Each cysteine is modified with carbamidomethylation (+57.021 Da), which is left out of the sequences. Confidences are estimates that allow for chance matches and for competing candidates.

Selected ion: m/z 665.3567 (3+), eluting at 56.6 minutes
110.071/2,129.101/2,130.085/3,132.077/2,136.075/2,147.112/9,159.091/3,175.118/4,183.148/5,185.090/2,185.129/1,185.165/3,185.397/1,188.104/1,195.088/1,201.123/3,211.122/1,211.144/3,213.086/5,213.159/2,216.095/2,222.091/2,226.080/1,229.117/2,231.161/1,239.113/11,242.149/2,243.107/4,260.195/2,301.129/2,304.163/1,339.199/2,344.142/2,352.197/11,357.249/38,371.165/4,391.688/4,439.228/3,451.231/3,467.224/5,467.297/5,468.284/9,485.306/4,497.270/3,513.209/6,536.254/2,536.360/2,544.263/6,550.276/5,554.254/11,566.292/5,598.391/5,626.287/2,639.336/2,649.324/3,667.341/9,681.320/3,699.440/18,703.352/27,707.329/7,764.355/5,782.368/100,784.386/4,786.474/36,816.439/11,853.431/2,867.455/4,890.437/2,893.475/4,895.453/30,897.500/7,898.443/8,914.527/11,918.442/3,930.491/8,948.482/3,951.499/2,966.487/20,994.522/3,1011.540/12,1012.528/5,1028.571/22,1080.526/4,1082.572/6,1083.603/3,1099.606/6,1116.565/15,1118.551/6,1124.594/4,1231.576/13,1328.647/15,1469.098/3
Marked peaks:
- 147.11: y1
- 260.20: y2
- 357.25: y3
- 485.31: y4
- 598.39: y5
- 699.44: y6
- 786.47: y7
- 914.53: y8
- 1028.57: y9
- 1099.61: y10
- 239.11: b2
- 352.20: b3
- 439.23: b4
- 554.25: b5
- 667.34: b6
- 782.37: b7
- 391.69: b7++
- 895.45: b8
- 966.49: b9
- 1080.53: b10
- 129.10: y1-H2O
- 130.09: y1-NH3
- 467.30: y4-H2O
- 468.28: y4-NH3
- 897.50: y8-NH3
- 1011.54: y9-NH3
- 1082.57: y10-NH3
- 536.25: b5-H2O
- 649.32: b6-H2O
- 764.36: b7-H2O
- 948.48: b9-H2O
- 211.12: a2
- 867.46: a8
- 183.15: int(PI-CO)
- 185.13: int(IA)
- 188.10: int(QS-CO)
- 201.12: int(LS)
- 211.14: int(PI)
- 216.10: int(QS)
- 229.12: int(DL)
- 242.15: int(LQ)
- 243.11: int(NQ)
- 339.20: int(LQP)
- 344.14: int(DLD)
- 110.07: H immonium
Top hit: THLSDLDIANQSTLQPIK (99%)
Molecular formula: C86H144N24O30
Calculated mass: 1993.0480 Da
Error: +0.1 ppm
Explained intensity: 67%
Backbone bonds with an ion: 16 of 17
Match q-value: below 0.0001
Precursor neutral mass: 1993.048 Da
Order not fixed by the main ion series: T1-H2

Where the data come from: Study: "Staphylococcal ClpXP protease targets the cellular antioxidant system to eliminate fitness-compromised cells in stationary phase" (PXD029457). This sample is of Staphylococcus aureus origin. The digestion used trypsin. Measurements were performed with Orbitrap Fusion Lumos as the instrument.